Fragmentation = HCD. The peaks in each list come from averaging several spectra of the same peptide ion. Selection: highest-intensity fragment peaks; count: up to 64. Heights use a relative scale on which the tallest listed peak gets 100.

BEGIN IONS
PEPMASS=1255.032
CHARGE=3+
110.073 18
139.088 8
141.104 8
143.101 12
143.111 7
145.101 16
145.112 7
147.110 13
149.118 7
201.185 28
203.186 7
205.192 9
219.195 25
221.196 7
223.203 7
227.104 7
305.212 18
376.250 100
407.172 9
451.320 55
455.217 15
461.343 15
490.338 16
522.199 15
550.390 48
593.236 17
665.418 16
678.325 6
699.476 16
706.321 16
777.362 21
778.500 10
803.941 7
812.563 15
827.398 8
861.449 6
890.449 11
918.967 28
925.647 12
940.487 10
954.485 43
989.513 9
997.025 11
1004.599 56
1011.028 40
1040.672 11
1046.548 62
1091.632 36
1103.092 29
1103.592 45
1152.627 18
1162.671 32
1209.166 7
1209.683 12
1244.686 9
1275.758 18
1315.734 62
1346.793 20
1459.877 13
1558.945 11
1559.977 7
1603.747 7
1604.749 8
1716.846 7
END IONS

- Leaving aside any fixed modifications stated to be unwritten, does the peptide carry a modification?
  Yes: an iTRAQ 8-plex tag on the N-terminus, carbamidomethylation on C8 and an iTRAQ 8-plex tag on K30.

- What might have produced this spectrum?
  #1 (itraq8)-ALPILLDC(cam)DPGHDDAIAIVLALASPELDVK(itraq8)	99%

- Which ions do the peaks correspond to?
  {"376.25": "b_1", "1046.55": "b_17++", "1315.73": "b_9", "1004.60": "y_6", "451.32": "y_1", "550.39": "y_2", "1103.59": "b_18++ isotope", "954.49": "b_15++", "1011.03": "b_16++", "1091.63": "y_7", "1162.67": "y_8", "1103.09": "b_18++", "918.97": "b_14++", "1346.79": "y_10", "110.07": "imm(H)", "1152.63": "b_19++", "305.21": "whole tag", "1275.76": "y_9", "593.24": "PGHDDA internal", "699.48": "b_4", "665.42": "y_3", "522.20": "PGHDD internal", "812.56": "b_5", "461.34": "a_2", "455.22": "PELD internal", "1459.88": "y_11", "925.65": "b_6", "1209.68": "b_20++ isotope", "1040.67": "b_7", "1558.95": "y_12", "778.50": "y_4", "1244.69": "b_21++", "407.17": "DPGH internal", "227.10": "PE internal", "1209.17": "b_20++", "803.94": "b_12++", "861.45": "b_13++"}

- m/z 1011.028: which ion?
  m/z 1011.028 is b_16++: the first 16 residues (ALPILLDCDPGHDDAI), charge 2+.

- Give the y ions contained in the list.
  y1, y2, y3, y4, y6, y7, y8, y9, y10, y11 and y12.